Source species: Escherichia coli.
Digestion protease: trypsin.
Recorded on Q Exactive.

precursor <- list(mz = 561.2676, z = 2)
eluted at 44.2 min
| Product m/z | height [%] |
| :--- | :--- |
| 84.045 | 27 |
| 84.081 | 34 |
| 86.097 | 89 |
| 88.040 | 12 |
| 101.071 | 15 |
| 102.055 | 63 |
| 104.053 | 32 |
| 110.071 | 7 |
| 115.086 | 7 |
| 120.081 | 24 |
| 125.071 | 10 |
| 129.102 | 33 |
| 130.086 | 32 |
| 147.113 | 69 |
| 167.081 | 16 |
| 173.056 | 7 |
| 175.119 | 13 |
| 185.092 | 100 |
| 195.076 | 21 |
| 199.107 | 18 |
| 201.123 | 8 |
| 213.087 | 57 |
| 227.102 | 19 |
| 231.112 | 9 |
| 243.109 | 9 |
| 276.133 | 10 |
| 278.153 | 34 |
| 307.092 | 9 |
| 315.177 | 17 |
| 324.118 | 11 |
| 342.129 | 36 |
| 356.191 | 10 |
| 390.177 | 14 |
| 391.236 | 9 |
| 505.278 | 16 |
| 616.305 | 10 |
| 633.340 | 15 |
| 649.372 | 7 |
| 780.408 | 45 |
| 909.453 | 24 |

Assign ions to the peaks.
y1 +K (147.113), y2 +M (278.153), y3 +I (391.236), y4 +N (505.278), y5 +Q (633.340), y6 +F (780.408), y7 +E (909.453), b2 +DP (213.087), b3 +E (342.129), y1-H2O (129.102), y1-NH3 (130.086), y5-NH3 (616.305), b2-H2O (195.076), b3-H2O (324.118), a1 (88.040), a2 (185.092), internal PE-CO (199.107), internal PE (227.102), internal QN (243.109), internal FQ (276.133), internal QNI (356.191), internal FQN (390.177), imm. E-H2O (84.045), imm. K-NH3 (84.081), imm. L/I (86.097), imm. Q (101.071), imm. E (102.055), imm. M (104.053), imm. F (120.081)

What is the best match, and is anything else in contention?
DPEFQNIMK
Conf.: 0.99

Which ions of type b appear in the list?
b2 and b3.